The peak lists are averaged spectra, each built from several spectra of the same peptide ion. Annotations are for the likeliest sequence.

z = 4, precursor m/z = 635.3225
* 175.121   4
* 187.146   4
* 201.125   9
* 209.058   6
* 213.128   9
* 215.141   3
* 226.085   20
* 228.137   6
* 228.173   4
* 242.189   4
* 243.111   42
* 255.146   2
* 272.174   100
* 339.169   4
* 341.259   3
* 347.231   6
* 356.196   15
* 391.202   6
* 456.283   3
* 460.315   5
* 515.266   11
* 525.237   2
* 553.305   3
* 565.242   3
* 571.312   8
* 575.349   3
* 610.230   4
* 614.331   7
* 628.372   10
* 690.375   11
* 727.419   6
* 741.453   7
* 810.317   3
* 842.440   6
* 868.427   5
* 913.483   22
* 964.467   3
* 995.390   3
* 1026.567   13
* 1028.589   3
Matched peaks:
| m/z | ion |
|---|---|
| 347.231 | y3 +KVT |
| 460.315 | y4 +L |
| 575.349 | y5 +D |
| 690.375 | y6 +D |
| 228.173 | b2 +KV |
| 341.259 | b3 +L |
| 628.372 | b6 +ESA |
| 741.453 | b7 +I |
| 868.427 | b17^2+ |
| 201.125 | y2-18 |
| 515.266 | y10-17^2+ |
Match: KVLESAIANAEHNDGADIDDLKVT
Confidence in the match: good
Not ruled out: none in contention
Calculated monoisotopic mass: 2537.2609 Da
Cleavages seen: 9 of 23
Species: Escherichia coli

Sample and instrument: The origin of the sample is Escherichia coli. The fragmentation method was HCD.